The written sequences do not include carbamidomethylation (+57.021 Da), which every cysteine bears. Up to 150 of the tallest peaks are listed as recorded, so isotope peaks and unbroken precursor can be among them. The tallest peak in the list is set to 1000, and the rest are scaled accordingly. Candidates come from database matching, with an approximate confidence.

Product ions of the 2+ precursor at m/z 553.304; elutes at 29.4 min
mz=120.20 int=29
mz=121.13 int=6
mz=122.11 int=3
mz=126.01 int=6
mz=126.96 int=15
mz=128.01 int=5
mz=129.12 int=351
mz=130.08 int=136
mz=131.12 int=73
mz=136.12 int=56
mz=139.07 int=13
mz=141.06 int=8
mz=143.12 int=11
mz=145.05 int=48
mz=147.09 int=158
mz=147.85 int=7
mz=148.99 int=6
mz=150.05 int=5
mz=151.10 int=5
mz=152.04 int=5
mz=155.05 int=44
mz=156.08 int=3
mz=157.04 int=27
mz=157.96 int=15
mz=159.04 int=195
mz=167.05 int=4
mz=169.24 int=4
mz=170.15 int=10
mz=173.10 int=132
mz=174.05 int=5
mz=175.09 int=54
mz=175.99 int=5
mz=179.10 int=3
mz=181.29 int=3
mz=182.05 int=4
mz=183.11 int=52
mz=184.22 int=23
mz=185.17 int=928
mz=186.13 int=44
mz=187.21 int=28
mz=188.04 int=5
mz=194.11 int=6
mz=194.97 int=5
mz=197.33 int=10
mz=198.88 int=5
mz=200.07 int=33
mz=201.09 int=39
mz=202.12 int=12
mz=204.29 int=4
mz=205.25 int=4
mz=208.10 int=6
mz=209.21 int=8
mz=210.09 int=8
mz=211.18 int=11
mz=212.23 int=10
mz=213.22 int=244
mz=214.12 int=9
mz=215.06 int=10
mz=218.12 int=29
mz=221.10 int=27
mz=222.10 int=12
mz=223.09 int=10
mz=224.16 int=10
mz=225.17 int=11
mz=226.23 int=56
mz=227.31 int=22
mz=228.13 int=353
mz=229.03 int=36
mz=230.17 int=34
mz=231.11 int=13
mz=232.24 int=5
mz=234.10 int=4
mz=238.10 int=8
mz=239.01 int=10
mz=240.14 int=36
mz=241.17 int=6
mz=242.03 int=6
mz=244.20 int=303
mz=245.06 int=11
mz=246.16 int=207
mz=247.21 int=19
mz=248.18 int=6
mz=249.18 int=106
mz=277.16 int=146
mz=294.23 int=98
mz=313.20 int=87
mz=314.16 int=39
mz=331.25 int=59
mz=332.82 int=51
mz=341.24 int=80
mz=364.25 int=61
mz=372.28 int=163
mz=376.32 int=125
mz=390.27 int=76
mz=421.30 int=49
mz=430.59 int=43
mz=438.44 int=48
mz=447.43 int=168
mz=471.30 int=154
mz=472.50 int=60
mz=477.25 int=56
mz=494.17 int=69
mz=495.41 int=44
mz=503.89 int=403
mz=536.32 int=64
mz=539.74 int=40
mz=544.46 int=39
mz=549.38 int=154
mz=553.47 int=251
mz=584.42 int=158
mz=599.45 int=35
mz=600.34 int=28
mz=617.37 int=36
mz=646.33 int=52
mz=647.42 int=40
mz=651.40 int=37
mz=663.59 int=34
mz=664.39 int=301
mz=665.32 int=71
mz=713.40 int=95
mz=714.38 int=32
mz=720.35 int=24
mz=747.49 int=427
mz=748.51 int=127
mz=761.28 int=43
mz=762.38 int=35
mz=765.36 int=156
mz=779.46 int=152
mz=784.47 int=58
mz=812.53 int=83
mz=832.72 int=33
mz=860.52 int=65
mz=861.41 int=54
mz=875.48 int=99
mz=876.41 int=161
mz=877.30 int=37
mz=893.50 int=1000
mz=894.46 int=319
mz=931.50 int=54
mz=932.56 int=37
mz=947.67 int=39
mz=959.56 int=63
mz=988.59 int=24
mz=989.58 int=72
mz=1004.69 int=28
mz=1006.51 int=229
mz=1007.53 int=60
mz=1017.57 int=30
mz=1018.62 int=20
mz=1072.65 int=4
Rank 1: VLNDDRVFK
Estimated confidence: 99%
Mods: none | Molecular formula: C49H80N14O15 | Calculated monoisotopic mass: 1104.5928 Da | Matched intensity: 51% | Bond coverage: 8 of 8 | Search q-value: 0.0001 | Protein match: Malate synthase G (glcB, I7FMS9) | Order not shown by the fragments: none
Assignments:
147.09  y1 +K
294.23  y2 +F
549.38  y4 +RV
664.39  y5 +D
779.46  y6 +D
893.50  y7 +N
447.43  y7++
1006.51  y8 +L
503.89  y8++
213.22  b2 +VL
713.40  b6
812.53  b7 +V
959.56  b8 +F
129.12  y1-H2O
277.16  y2-NH3
376.32  y3-NH3
646.33  y5-H2O
875.48  y7-H2O
876.41  y7-NH3
988.59  y8-H2O
989.58  y8-NH3
185.17  a2
784.47  a7
931.50  a8
120.20  immonium F
665.32  y5 13C
714.38  b6 13C
877.30  y7-NH3 13C
894.46  y7 13C
1007.53  y8 13C

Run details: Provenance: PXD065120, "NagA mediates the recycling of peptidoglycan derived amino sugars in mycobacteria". Source species: Mycolicibacterium smegmatis. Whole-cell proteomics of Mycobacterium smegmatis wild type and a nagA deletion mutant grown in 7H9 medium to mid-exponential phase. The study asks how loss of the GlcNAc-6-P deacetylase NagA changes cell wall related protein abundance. enzyme=trypsin. Instrument used: Orbitrap Fusion. Fragment tolerance: 0.5 m/z.